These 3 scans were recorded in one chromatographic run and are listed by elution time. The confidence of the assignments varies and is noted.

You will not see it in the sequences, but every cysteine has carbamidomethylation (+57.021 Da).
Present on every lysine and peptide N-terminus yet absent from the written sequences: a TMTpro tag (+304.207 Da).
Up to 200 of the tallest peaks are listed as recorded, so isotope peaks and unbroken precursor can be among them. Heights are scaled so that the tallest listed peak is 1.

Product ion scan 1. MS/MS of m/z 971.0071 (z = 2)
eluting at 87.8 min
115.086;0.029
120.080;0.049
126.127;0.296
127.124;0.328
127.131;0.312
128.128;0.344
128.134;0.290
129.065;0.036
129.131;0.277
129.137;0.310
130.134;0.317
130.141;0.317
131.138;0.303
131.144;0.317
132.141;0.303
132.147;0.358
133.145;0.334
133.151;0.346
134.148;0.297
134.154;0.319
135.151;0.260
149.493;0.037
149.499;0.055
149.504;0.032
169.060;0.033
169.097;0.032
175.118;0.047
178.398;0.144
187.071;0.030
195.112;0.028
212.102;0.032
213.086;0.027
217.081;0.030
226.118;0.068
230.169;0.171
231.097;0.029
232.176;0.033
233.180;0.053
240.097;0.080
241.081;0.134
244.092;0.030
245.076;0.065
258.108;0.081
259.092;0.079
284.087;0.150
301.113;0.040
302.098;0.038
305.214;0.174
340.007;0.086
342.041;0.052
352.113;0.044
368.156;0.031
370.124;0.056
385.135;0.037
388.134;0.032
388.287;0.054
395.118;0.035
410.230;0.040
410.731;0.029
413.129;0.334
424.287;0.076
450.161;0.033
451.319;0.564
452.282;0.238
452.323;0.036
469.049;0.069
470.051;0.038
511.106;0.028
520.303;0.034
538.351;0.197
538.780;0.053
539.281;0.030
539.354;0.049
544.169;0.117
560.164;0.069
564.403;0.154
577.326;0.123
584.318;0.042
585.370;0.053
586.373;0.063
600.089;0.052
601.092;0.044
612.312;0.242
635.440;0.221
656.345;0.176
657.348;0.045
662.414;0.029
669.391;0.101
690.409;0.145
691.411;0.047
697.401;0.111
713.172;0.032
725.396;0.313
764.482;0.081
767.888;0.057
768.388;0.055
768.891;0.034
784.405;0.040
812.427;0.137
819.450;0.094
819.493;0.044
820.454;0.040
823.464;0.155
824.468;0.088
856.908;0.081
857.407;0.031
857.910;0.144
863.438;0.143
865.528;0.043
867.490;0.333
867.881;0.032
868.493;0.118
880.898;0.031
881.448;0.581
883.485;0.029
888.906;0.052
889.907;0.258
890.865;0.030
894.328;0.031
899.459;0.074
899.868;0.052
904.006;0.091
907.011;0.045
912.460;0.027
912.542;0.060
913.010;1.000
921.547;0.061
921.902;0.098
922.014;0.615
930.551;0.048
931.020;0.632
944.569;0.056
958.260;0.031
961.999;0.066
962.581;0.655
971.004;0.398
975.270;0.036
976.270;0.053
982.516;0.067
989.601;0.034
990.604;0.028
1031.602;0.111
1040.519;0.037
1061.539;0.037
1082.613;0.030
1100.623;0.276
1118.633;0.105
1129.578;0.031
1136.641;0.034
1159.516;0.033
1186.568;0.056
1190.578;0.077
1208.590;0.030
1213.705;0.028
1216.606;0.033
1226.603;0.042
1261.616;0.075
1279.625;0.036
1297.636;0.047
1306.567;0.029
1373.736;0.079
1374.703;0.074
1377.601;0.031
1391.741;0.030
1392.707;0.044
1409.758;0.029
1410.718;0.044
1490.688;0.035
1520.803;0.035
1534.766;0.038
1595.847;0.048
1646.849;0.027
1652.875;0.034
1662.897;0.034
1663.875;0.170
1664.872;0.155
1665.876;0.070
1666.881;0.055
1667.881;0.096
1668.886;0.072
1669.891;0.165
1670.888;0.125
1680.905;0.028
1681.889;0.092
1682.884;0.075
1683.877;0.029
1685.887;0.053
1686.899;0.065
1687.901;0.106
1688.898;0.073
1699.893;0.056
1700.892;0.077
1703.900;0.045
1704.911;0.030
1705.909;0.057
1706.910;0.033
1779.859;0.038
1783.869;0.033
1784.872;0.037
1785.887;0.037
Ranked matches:
- FCLSS(ph)PTEALK, 99%
Calculated mass: 1939.9975 Da
Error: +1.1 ppm
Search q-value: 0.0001
From protein: Putative Polycomb group protein ASXL2 (ASXL2, Q76L83)
Explained peaks: 451.319: y1; 564.403: y2; 635.440: y3; 764.482: y4; 865.528: y5; 962.581: y6; 1129.578: y7; 1216.606: y8; 452.282: b1; 612.312: b2; 725.396: b3; 812.427: b4; 1306.567: b8; 1377.601: b9; 1490.688: b10; 944.569: y6-H2O; 1031.602: y7-H3PO4; 1118.633: y8-H3PO4; 656.345: y9-H2O 2+; 1391.741: y10-H3PO4; 881.448: b5-H3PO4; 1159.516: b7-H2O; 1208.590: b8-H3PO4; 1279.625: b9-H3PO4; 1392.707: b10-H3PO4; 424.287: a1; 584.318: a2; 697.401: a3; 922.014: precursor-H3PO4 2+; 961.999: precursor-H2O 2+; 971.004: precursor 2+; 120.080: Imm-F; 305.214: whole tag; 126.127: tag reporter; 127.124: tag reporter; 127.131: tag reporter; 128.128: tag reporter; 128.134: tag reporter; 129.131: tag reporter; 129.137: tag reporter; 130.134: tag reporter; 130.141: tag reporter; 131.138: tag reporter; 131.144: tag reporter; 132.141: tag reporter; 132.147: tag reporter; 133.145: tag reporter; 133.151: tag reporter; 134.148: tag reporter; 134.154: tag reporter; 135.151: tag reporter; 452.323: y1 isotope

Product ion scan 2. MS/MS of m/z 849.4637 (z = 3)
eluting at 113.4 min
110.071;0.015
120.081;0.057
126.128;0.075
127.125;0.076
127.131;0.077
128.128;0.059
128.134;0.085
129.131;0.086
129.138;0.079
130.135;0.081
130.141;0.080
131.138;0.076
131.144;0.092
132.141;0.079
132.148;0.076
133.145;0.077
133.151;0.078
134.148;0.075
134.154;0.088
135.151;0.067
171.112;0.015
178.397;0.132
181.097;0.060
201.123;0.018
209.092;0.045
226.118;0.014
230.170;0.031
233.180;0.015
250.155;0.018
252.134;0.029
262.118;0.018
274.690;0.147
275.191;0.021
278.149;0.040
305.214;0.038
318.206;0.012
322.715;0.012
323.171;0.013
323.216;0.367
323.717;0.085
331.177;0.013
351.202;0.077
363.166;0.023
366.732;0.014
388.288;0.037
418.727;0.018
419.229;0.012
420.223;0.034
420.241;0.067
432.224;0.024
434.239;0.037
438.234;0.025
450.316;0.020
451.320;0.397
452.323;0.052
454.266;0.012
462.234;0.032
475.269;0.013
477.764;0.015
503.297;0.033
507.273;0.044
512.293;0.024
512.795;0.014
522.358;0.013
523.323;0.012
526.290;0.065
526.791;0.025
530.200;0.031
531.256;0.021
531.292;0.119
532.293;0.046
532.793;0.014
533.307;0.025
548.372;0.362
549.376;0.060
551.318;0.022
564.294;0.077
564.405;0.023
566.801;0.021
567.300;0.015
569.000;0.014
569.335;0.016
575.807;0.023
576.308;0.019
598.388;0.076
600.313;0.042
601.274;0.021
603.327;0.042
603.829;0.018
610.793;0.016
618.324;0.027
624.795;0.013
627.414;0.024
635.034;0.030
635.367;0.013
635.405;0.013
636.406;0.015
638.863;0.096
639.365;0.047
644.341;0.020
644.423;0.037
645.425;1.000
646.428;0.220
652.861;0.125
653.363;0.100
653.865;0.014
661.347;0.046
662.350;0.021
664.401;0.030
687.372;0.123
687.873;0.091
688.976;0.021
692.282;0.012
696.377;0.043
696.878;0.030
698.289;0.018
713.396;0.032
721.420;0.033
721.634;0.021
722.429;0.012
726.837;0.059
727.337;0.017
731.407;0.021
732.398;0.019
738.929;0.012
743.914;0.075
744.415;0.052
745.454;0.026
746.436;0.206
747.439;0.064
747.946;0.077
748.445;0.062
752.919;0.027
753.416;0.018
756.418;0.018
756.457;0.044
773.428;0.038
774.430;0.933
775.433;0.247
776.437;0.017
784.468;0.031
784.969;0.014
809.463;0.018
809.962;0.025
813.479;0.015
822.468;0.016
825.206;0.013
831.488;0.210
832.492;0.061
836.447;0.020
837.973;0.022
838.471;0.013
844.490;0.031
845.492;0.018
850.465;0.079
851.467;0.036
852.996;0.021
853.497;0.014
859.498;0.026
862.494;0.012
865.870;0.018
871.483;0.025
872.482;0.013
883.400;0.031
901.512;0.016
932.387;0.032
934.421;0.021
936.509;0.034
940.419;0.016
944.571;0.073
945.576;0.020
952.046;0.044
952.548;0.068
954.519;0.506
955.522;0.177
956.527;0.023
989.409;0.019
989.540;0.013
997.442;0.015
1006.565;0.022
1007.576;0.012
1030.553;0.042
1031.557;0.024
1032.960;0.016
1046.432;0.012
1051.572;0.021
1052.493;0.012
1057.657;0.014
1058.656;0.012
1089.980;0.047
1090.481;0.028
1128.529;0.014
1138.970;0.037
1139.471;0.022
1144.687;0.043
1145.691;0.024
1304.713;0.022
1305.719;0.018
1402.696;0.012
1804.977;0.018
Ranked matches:
- DSGPLPT(ph)PPGVSLLGEPPK, 99%
Calculated mass: 2545.3690 Da
Error: +0.1 ppm
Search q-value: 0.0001
From protein: Isoform 2 of Ribonucleoprotein PTB-binding 1 (RAVER1, Q8IY67-2)
Explained peaks: 451.320: y1; 548.372: y2; 274.690: y2 2+; 645.425: y3; 323.216: y3 2+; 831.488: y5; 944.571: y6; 1057.657: y7; 1144.687: y8; 747.946: y12 2+; 420.241: b1; 507.273: b2; 564.294: b3; 661.347: b4; 774.430: b5; 871.483: b6; 1052.493: b7; 1402.696: b11; 627.414: y3-H2O; 756.457: y4-H2O; 813.479: y5-H2O; 756.418: b5-H2O; 954.519: b7-H3PO4; 1051.572: b8-H3PO4; 1304.713: b11-H3PO4; 746.436: a5; 171.112: int LG; 201.123: int SL; 252.134: int PPG; 351.202: int PPGV; 438.234: int PPGVS; 454.266: int PGVSL; 530.200: int PT(ph)PPG; 551.318: int PPGVSL; 305.214: whole tag; 126.128: tag reporter; 127.125: tag reporter; 127.131: tag reporter; 128.128: tag reporter; 128.134: tag reporter; 129.131: tag reporter; 129.138: tag reporter; 130.135: tag reporter; 130.141: tag reporter; 131.138: tag reporter; 131.144: tag reporter; 132.141: tag reporter; 132.148: tag reporter; 133.145: tag reporter; 133.151: tag reporter; 134.148: tag reporter; 134.154: tag reporter; 135.151: tag reporter; 275.191: y2 2+ isotope; 323.717: y3 2+ isotope; 452.323: y1 isotope; 549.376: y2 isotope; 646.428: y3 isotope; 662.350: b4 isotope; 747.439: a5 isotope; 748.445: y12 2+ isotope; 775.433: b5 isotope; 776.437: b5 2nd isotope; 832.492: y5 isotope; 872.482: b6 isotope; 945.576: y6 isotope; 955.522: b7-H3PO4 isotope; 956.527: b7-H3PO4 2nd isotope; 1058.656: y7 isotope; 1145.691: y8 isotope; 1305.719: b11-H3PO4 isotope

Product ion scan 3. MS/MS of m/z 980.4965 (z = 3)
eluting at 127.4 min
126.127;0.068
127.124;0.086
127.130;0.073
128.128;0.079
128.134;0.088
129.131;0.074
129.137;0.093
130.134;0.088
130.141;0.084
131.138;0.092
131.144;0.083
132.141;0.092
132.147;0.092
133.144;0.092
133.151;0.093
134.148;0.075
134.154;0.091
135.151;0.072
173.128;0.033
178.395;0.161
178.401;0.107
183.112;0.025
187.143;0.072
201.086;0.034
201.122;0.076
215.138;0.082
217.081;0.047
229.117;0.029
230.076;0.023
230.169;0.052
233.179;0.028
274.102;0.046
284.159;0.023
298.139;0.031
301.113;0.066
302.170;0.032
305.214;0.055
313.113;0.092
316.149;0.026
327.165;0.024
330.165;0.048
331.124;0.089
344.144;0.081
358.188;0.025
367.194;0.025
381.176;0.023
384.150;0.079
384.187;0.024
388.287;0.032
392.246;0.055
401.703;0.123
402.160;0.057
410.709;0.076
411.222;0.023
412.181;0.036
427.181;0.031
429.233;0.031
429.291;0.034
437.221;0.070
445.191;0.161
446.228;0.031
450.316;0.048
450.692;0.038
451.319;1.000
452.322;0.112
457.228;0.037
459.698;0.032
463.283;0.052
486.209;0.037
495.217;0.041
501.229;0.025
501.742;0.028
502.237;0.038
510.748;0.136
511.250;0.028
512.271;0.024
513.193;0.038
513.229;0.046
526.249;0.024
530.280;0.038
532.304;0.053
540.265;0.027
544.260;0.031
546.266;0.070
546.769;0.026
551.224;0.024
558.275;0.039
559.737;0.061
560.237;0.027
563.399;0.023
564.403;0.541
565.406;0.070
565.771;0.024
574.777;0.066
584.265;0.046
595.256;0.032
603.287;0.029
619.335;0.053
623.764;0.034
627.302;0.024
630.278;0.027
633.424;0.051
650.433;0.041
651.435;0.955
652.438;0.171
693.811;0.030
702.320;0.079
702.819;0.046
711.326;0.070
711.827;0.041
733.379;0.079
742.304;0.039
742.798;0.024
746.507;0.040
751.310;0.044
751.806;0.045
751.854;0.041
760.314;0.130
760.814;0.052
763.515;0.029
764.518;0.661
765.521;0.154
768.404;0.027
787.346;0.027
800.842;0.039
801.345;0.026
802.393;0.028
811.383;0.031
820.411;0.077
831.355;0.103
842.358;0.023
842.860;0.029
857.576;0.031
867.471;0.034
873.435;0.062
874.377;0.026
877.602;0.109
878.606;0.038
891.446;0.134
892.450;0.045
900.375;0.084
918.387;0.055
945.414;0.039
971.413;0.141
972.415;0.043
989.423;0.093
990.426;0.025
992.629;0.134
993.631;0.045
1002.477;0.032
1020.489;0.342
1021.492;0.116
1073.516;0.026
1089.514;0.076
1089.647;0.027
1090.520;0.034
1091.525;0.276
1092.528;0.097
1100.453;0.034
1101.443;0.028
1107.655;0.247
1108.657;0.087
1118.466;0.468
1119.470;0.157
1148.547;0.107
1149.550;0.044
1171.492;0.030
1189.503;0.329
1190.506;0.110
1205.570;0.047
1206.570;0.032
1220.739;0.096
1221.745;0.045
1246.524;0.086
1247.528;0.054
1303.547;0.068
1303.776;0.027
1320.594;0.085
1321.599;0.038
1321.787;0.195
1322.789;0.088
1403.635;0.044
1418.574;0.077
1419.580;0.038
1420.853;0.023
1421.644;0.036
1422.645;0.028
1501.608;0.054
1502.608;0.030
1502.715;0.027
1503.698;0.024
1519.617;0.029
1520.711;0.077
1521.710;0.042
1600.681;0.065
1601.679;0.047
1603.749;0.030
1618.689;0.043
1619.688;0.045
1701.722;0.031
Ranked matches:
- SAS(ph)SNSAEAGGDTVTLDDILSLK, 70%
- SASS(ph)NSAEAGGDTVTLDDILSLK, 25%
From protein: Transcription factor 20 (TCF20, Q9UGU0)
Explained peaks (best match): 451.319: y1; 564.403: y2; 651.435: y3; 764.518: y4; 877.602: y5; 992.629: y6; 1107.655: y7; 1220.739: y8; 1321.787: y9; 1420.853: y10; 392.246: b1; 463.283: b2; 630.278: b3; 831.355: b5; 918.387: b6; 989.423: b7; 1118.466: b8; 1189.503: b9; 1246.524: b10; 1303.547: b11; 1418.574: b12; 1519.617: b13; 1618.689: b14; 633.424: y3-H2O; 746.507: y4-H2O; 1089.647: y7-H2O; 1303.776: y9-H2O; 867.471: y14-NH3 2+; 532.304: b3-H3PO4; 619.335: b4-H3PO4; 733.379: b5-H3PO4; 820.411: b6-H3PO4; 900.375: b6-H2O; 891.446: b7-H3PO4; 971.413: b7-H2O; 1020.489: b8-H3PO4; 1100.453: b8-H2O; 1101.443: b8-NH3; 1091.525: b9-H3PO4; 1171.492: b9-H2O; 1148.547: b10-H3PO4; 1205.570: b11-H3PO4; 1320.594: b12-H3PO4; 1421.644: b13-H3PO4; 1501.608: b13-H2O; 1520.711: b14-H3PO4; 1600.681: b14-H2O; 1701.722: b15-H2O; 173.128: int TV-CO; 183.112: int TV-H2O; 187.143: int TL-CO; 201.086: int AE; 201.122: int TV; 215.138: int TL; 217.081: int DT; 229.117: int LD; 230.076: int GGD; 274.102: int GDT; 284.159: int TVT-H2O; 298.139: int DTV-H2O; 301.113: int AGGD; 302.170: int TVT; 316.149: int DTV; 330.165: int TLD; 331.124: int GGDT; 344.144: int LDD; 402.160: int NSAE; 429.233: int VTLD; 445.191: int TLDD; 457.228: int LDDI; 305.214: whole tag; 126.127: tag reporter; 127.124: tag reporter; 127.130: tag reporter; 128.128: tag reporter; 128.134: tag reporter; 129.131: tag reporter; 129.137: tag reporter; 130.134: tag reporter; 130.141: tag reporter; 131.138: tag reporter; 131.144: tag reporter; 132.141: tag reporter; 132.147: tag reporter; 133.144: tag reporter; 133.151: tag reporter; 134.148: tag reporter; 134.154: tag reporter; 135.151: tag reporter; 452.322: y1 isotope; 565.406: y2 isotope; 652.438: y3 isotope; 765.521: y4 isotope; 878.606: y5 isotope; 892.450: b7-H3PO4 isotope; 972.415: b7-H2O isotope; 990.426: b7 isotope; 993.631: y6 isotope; 1021.492: b8-H3PO4 isotope; 1092.528: b9-H3PO4 isotope; 1108.657: y7 isotope; 1119.470: b8 isotope; 1149.550: b10-H3PO4 isotope; 1190.506: b9 isotope; 1206.570: b11-H3PO4 isotope; 1221.745: y8 isotope; 1247.528: b10 isotope; 1321.599: b12-H3PO4 isotope; 1322.789: y9 isotope; 1419.580: b12 isotope; 1422.645: b13-H3PO4 isotope; 1502.608: b13-H2O isotope; 1521.710: b14-H3PO4 isotope; 1601.679: b14-H2O isotope; 1619.688: b14 isotope

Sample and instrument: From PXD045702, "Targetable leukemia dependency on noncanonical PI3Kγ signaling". The sample analysed here came from Homo sapiens. The study examines the dependency of acute leukemia cells on noncanonical PI3Kγ signaling, including PAK1 as a substrate, and the effects of the PI3Kγ inhibitor eganelisib. These runs are two injections of one TMTpro-18plex multiplexed phosphopeptide-enriched sample, so the conditions are mixed within each run. Sample conditions: extract: phosphopeptide enrichment (Fe-NTA). The proteins were cleaved with trypsin. Instrument: Orbitrap Fusion Lumos; fragmentation: HCD.